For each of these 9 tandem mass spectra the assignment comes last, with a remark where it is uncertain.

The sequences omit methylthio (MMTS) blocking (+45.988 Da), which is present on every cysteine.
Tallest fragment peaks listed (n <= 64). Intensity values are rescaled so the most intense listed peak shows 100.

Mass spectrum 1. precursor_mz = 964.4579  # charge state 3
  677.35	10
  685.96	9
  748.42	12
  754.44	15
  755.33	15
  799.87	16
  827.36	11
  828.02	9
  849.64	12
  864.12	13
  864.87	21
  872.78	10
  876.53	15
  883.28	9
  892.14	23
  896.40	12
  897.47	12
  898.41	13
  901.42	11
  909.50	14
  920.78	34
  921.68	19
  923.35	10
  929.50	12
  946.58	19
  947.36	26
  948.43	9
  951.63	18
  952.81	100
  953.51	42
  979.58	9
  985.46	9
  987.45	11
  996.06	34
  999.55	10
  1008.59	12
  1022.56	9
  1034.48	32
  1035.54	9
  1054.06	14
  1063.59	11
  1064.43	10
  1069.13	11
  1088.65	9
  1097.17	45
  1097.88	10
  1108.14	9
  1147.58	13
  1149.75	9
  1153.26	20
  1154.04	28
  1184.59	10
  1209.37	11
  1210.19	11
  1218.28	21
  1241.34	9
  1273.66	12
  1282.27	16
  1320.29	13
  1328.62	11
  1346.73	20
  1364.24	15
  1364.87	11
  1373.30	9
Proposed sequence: QAEQELSDAHEQLNELSAQATSISAAK, carrying a sodium ion in place of a proton (+21.982 Da) at an undetermined site, high
Matched peaks:
  677.35 y7
  748.42 y8
  827.36 y16++
  872.78 b15++
  876.53 y9
  892.14 y17++
  901.42 b8
  920.78 b16-H2O++ or b16-NH3++
  929.50 b16++ or y10-H2O
  947.36 y10
  948.43 y10 isotope
  996.06 y19++
  1008.59 b18++
  1034.48 y11
  1035.54 y11 isotope
  1097.17 y21++
  1108.14 b20++
  1147.58 y12
  1218.28 y23++
  1282.27 y24++
  1346.73 y25++
  1373.30 b26++ or y26-H2O++

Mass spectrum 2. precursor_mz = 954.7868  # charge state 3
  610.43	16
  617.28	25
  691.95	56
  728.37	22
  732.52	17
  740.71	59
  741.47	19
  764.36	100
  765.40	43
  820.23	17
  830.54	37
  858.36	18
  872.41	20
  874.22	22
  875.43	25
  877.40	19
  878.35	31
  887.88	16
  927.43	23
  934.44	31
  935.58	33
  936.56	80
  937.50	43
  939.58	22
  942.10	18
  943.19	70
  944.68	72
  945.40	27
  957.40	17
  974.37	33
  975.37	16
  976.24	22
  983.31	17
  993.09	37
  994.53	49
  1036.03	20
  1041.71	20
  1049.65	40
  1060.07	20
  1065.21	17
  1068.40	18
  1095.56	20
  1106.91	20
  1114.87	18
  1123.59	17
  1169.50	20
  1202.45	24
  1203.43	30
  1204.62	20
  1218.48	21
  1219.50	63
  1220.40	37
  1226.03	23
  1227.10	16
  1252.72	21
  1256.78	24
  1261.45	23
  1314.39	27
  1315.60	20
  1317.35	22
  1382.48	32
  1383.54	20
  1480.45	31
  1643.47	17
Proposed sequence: LVQANSDFVNN[+0.9840]NYYGNNGIFNEVQK, low; LVQANSDFVN[+0.9840]NNYYGNNGIFNEVQK, very low; LVQANSDFVNNN[+0.9840]YYGNNGIFNEVQK, very low; LVQANSDFVNNNYYGNN[+0.9840]GIFNEVQK, very low
Positional isomers that this scan does not fully resolve.
Matched peaks, assuming the first:
  610.43 y11++
  617.28 y5
  691.95 y12++
  728.37 b7
  740.71 b13++
  764.36 y6
  765.40 y6 isotope
  830.54 y14++
  858.36 b8-NH3
  875.43 b8
  877.40 y7
  887.88 y15++
  934.44 y8
  944.68 y16++
  957.40 b9-NH3
  974.37 b9
  975.37 b9 isotope
  994.53 y17++
  1049.65 b19++
  1068.40 y18++
  1123.59 b20++
  1169.50 y20++
  1202.45 y11-NH3
  1203.43 b11
  1204.62 b11 isotope
  1219.50 y11
  1220.40 y11 isotope
  1226.03 y21++
  1261.45 y22++
  1382.48 y12
  1383.54 y12 isotope
  1480.45 b13

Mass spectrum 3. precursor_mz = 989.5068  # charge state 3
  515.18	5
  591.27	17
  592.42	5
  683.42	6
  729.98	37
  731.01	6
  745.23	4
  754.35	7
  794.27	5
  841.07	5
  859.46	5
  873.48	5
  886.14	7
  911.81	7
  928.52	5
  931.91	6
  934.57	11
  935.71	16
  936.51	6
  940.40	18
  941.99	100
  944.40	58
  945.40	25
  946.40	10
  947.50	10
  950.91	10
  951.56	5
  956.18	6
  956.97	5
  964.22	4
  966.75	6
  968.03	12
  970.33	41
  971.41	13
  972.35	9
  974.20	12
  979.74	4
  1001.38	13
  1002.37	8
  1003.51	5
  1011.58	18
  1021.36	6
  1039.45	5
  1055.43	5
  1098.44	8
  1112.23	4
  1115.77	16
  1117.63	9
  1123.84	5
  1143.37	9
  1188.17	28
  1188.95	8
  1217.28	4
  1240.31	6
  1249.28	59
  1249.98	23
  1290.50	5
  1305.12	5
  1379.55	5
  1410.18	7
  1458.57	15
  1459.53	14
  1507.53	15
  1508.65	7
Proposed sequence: AAPTQPAVHQPPPSQPAM[+15.9949]AQPQQPSLFK with an M+1 precursor, very high
Matched peaks:
  591.27 y5
  592.42 y5 isotope
  729.98 y13++
  745.23 b15-H2O++
  754.35 b15++
  873.48 b9
  911.81 b18++
  934.57 y17++
  941.99 y26+++
  944.40 y8
  945.40 y8 isotope
  1001.38 b10
  1011.58 b20++
  1055.43 y9-NH3
  1098.44 b11
  1115.77 y20++
  1123.84 b22++
  1143.37 y10
  1188.17 b23++
  1249.28 y23++
  1290.50 y11
  1379.55 b14
  1410.18 b27++
  1458.57 y13
  1459.53 y13 isotope
  1507.53 b15
  1508.65 b15 isotope

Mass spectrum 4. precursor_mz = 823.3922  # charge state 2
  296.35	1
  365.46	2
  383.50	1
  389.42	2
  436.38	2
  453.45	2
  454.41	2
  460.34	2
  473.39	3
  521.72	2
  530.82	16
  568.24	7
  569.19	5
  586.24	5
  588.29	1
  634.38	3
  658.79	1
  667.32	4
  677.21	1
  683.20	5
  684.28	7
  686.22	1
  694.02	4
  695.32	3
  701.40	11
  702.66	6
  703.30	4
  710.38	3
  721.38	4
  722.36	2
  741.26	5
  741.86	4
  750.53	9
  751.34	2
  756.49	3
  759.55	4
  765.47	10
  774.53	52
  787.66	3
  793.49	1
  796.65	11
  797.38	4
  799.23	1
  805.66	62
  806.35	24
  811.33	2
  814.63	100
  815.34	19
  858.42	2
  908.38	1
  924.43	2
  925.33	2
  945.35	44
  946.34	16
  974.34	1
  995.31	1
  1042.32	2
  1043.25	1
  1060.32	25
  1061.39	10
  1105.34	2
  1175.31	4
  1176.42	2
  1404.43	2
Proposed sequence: QIASADN[+0.9840]SHSGSGTGKK, very high
Matched peaks:
  530.82 y11++
  568.24 b6-H2O
  586.24 b6
  634.38 y7
  667.32 y14++
  683.20 b7-H2O
  684.28 b7-NH3
  701.40 b7
  702.66 y15++
  703.30 y8-H2O
  721.38 y8
  722.36 y8 isotope
  750.53 b16++ or y16-H2O++
  759.55 y16++
  814.63 precursor-H2O++
  815.34 precursor-NH3++
  945.35 y10
  946.34 y10 isotope
  1042.32 y11-H2O
  1043.25 y11-H2O isotope
  1060.32 y11
  1061.39 y11 isotope
  1175.31 y12
  1176.42 y12 isotope

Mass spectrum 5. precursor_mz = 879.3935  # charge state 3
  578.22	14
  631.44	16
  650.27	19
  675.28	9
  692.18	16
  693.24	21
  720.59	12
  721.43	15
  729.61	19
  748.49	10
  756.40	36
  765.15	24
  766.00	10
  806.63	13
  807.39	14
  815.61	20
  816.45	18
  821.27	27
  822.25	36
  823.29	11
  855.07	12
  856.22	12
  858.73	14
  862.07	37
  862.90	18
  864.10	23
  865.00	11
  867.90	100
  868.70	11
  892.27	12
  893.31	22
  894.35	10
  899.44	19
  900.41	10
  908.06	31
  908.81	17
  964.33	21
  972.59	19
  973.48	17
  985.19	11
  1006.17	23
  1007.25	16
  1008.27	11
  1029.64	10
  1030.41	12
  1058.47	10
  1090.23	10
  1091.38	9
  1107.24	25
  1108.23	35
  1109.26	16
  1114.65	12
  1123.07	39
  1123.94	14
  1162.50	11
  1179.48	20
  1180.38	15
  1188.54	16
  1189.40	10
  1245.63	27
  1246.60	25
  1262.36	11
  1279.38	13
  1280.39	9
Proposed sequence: GHLDNISNNMFLTATNAEN[+0.9840]GEMNK, high; GHLDNISNNMFLTATN[+0.9840]AENGEMNK, very low
Positional isomers that this scan does not fully resolve.
Matched peaks, assuming the first:
  578.22 y5
  650.27 b6
  693.24 y6
  815.61 b15++
  822.25 y7
  823.29 y7 isotope
  893.31 y8
  894.35 y8 isotope
  908.06 b17++
  972.59 b18++
  1058.47 b20++
  1123.07 b21++
  1179.48 y11
  1180.38 y11 isotope
  1188.54 b22++
  1245.63 b23++

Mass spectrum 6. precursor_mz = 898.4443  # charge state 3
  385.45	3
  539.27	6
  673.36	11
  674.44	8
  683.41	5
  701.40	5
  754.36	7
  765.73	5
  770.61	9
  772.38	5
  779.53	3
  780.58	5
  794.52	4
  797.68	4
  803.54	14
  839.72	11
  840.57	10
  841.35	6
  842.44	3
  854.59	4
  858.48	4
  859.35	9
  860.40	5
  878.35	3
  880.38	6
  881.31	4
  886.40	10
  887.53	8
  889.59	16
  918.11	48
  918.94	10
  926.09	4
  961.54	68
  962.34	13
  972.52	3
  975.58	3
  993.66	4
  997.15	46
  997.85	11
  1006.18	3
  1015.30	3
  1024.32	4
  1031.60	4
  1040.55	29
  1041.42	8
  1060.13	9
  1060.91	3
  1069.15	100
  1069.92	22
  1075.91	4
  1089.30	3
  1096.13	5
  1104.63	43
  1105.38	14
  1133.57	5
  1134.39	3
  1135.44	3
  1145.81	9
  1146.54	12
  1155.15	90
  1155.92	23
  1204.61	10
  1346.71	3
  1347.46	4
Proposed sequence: N[+0.9840]GLVTAGSASGVCDGAGAVVLASEDAVKK, high
Matched peaks:
  539.27 b6-H2O
  673.36 a8
  683.41 b8-H2O
  701.40 b8
  754.36 b9-H2O
  770.61 y25+++
  772.38 b9
  803.54 y26+++
  839.72 y17++
  859.35 b10
  860.40 b10 isotope
  889.59 y18++
  918.11 y19++
  961.54 y20++
  997.15 y21++
  1040.55 y22++
  1060.13 y23-H2O++
  1069.15 y23++
  1104.63 y24++
  1155.15 y25++
  1204.61 y26++

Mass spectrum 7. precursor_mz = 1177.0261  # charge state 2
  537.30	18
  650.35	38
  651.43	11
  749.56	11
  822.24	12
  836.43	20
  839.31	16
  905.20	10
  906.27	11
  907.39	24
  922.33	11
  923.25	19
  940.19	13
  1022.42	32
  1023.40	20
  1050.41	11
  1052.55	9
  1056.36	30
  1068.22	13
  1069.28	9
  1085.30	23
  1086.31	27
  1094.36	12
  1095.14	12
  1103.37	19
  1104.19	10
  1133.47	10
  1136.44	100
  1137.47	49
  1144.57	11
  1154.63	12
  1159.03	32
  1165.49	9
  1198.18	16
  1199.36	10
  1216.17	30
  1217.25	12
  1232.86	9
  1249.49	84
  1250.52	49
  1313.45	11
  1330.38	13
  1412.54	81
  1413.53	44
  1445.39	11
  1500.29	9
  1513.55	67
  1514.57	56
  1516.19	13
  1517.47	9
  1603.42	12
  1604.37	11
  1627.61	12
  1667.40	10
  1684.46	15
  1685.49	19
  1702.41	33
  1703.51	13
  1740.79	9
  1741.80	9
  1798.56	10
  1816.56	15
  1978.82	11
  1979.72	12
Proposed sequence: CEDMSNLTYLN[+0.9840]DASVLYNLK, moderate; CEDMSNLTYLNDASVLYNLK with an M+1 precursor, very low
The 1 Da shift has two readings: isotope or deamidation.
Matched peaks, assuming the first:
  537.30 y4
  650.35 y5
  651.43 y5 isotope
  822.24 b7-NH3
  836.43 y7
  839.31 b7
  907.39 y8
  922.33 b8-H2O
  923.25 b8-NH3
  940.19 b8
  1022.42 y9
  1023.40 y9 isotope
  1085.30 b9-H2O
  1086.31 b9-NH3
  1103.37 b9
  1104.19 b9 isotope
  1137.47 y10
  1216.17 b10
  1217.25 b10 isotope
  1250.52 y11
  1313.45 b11-H2O
  1500.29 b13-NH3
  1517.47 b13
  1627.61 y14
  1685.49 b15-H2O
  1798.56 b16-H2O
  1816.56 b16

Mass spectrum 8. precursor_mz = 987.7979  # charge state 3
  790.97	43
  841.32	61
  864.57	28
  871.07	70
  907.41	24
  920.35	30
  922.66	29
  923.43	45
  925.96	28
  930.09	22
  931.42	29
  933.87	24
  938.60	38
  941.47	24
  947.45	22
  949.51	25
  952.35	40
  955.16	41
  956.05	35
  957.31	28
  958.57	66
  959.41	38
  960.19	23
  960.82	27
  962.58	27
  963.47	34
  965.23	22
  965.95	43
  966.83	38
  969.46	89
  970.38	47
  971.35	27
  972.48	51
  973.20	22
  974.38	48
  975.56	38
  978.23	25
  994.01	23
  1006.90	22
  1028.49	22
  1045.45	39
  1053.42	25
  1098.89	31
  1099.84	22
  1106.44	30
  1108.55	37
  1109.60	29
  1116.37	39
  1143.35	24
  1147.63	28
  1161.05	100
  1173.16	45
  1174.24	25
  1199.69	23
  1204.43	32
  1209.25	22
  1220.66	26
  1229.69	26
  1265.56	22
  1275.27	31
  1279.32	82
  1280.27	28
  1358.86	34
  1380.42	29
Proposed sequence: LIDEICQIAAYTPSSTYSQYIM[+15.9949]PYK with an M+1 precursor, high
Matched peaks:
  790.97 y13++
  841.32 y14++
  949.51 b17-H2O++ or y16-H2O++
  957.31 b8-NH3
  974.38 b8
  975.56 b8 isotope
  994.01 y17++
  1028.49 b9-NH3 or y8-NH3
  1045.45 y8 or b9
  1116.37 b10
  1147.63 b20++
  1204.43 b21++
  1380.42 b12

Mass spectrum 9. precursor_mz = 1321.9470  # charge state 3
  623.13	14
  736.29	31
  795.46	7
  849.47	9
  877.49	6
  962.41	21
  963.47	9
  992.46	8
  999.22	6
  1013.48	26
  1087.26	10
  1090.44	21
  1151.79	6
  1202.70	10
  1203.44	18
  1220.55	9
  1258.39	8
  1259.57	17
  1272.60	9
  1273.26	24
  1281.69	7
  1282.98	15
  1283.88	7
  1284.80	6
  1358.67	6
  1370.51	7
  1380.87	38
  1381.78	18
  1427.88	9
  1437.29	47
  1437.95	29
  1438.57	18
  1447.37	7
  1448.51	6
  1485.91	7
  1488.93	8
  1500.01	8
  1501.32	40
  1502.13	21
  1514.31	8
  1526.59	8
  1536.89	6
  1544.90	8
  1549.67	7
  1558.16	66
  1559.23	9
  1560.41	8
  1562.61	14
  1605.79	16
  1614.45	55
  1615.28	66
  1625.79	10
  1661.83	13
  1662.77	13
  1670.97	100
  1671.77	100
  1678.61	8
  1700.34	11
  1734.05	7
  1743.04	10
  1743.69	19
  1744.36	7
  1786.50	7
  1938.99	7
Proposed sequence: KEVDEIYDNLDLDDKGYFETDEIIQLLLGSSEDE with an M+1 precursor, high
Matched peaks:
  623.13 y6
  736.29 y7
  877.49 b7
  962.41 y9
  963.47 y9 isotope
  992.46 b8
  1013.48 b17++
  1087.26 b18++
  1090.44 y10
  1151.79 b19++
  1203.44 y11
  1258.39 y22++
  1259.57 b21++
  1272.60 b33+++
  1380.87 b23++
  1437.29 b24++
  1501.32 b25++
  1558.16 b26++
  1562.61 b13
  1614.45 b27++
  1661.83 y15
  1662.77 y15 isotope
  1670.97 b28++
  1743.04 b30++
  1786.50 b31++

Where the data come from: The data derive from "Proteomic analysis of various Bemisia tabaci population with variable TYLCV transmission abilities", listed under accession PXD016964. Source species: Bemisia tabaci. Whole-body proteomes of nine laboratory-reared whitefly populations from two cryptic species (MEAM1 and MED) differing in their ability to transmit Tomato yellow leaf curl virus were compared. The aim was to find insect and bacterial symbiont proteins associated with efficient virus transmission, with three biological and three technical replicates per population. The sample: material: whole adult insects; medium: cotton seedlings. Digestion was done with trypsin. Run on LTQ Orbitrap Velos. Expect fragment mass errors of up to 0.5 m/z.